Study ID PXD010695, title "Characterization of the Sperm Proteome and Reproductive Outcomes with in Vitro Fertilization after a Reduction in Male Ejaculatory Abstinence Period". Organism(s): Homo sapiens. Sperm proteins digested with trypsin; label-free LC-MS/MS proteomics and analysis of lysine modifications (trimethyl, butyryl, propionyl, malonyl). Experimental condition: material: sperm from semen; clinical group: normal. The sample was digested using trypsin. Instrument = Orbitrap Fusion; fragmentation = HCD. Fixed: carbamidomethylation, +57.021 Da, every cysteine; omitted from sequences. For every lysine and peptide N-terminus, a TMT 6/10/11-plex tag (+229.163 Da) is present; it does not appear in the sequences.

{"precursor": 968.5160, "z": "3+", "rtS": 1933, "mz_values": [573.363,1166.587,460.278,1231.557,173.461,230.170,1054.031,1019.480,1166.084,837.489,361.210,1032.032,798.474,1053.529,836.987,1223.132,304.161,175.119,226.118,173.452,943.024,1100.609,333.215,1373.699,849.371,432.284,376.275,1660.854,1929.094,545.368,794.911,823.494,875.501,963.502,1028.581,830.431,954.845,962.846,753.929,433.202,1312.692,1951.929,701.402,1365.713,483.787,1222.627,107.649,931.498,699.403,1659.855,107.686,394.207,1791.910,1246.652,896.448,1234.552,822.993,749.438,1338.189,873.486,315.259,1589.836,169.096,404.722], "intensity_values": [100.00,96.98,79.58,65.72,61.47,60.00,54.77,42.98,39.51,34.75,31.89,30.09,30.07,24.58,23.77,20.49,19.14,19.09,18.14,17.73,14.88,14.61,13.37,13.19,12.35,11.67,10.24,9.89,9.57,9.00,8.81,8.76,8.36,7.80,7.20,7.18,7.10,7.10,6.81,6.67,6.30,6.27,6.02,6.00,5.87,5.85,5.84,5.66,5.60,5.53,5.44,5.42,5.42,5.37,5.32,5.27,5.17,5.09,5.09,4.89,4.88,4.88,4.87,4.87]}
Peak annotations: [(169.096, "int. PA"), (175.119, "y1"), (226.118, "int. PQ"), (230.170, "intact tag"), (304.161, "y2"), (333.215, "a1"), (361.210, "b1"), (394.207, "int. PQPA"), (432.284, "a2"), (433.202, "y3"), (460.278, "b2"), (545.368, "a3"), (573.363, "b3"), (794.911, "y11^2+"), (798.474, "b5"), (830.431, "y12^2+"), (836.987, "b11^2+"), (837.489, "b11^2+ isotope"), (849.371, "y6"), (875.501, "int. PAFMAK"), (943.024, "b13^2+"), (1019.480, "y8"), (1053.529, "y16^2+"), (1054.031, "y16^2+ isotope"), (1166.084, "y18^2+"), (1166.587, "y18^2+ isotope"), (1222.627, "y19^2+"), (1231.557, "y10"), (1659.855, "y12"), (1660.854, "y12 isotope")]
Proposed peptides: {"MVIPQPAFMAKPDAVWTEEER": "99%"}
PTMs: only the fixed ones
Molecular formula: C126[13C]8H209N29[15N]2O36S2
Bonds covered: 12 of 20
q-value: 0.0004
Stretches of unproven order: P4-Q5, P6-M9, P12-D13, A14-V15, W16-E18